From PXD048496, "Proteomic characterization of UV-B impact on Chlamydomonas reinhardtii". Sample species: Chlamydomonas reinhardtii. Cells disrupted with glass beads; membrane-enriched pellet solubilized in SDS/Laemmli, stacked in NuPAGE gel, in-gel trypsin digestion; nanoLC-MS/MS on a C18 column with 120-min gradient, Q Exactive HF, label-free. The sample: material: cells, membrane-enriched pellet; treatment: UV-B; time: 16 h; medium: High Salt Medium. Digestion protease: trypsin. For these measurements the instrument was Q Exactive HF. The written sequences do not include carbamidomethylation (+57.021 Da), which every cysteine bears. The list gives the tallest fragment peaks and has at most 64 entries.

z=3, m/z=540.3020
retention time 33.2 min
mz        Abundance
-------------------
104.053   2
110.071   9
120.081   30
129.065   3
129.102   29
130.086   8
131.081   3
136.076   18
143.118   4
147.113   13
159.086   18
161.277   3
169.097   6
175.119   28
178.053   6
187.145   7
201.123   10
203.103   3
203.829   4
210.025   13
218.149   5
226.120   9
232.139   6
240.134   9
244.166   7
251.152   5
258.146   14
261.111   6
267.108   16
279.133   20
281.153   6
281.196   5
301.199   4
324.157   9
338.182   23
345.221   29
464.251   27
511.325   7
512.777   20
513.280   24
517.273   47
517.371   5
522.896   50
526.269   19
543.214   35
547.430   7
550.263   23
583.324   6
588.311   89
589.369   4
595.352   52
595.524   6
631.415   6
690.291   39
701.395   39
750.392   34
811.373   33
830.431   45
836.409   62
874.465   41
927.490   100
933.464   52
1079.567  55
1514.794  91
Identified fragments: 175.119 y1, 232.139 y2, 345.221 y3, 517.273 y5, 588.311 y6, 701.395 y7, 830.431 y8, 927.490 y9, 464.251 y9^2, 512.777 y10^2, 595.352 b6, 169.097 b2-NH3, 324.157 PPE internal, 513.280 y10^2+i
Best hit: GKQPLAPPELAGDLGR 0.99
Mods: none | Molecular formula: C71H119N21O22 | Precursor mass error: +0.2 ppm | Bond coverage: 9 of 15 | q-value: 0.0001 | Measured neutral mass: 1617.884 Da